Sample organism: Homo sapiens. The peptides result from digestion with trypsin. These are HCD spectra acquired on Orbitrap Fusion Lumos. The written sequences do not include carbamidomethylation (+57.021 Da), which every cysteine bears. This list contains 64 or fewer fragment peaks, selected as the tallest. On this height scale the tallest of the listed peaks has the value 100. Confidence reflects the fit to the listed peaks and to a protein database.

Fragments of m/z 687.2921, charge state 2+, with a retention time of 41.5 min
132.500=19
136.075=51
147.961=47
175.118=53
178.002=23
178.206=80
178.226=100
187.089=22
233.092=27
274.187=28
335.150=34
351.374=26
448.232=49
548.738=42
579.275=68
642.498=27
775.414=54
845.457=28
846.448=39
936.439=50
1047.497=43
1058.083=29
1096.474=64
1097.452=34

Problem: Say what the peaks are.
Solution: 175.118 = y1, 335.150 = y2, 448.232 = y3, 579.275 = y4, 936.439 = y6, 1096.474 = y7, 548.738 = y7^2, 136.075 = immonium Y

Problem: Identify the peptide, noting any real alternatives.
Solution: YNCDK[GG]MICR
Probability: 0.99

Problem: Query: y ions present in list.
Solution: y1, y2, y3, y4, y6 and y7.

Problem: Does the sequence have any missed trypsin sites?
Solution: No site was missed.

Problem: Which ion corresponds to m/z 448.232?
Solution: The peak at m/z 448.232 comes from y3, that is, the last 3 residues (ICR), charge 1+.

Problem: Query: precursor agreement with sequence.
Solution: The deviation from the calculated m/z of 687.2916 is +0.8 ppm.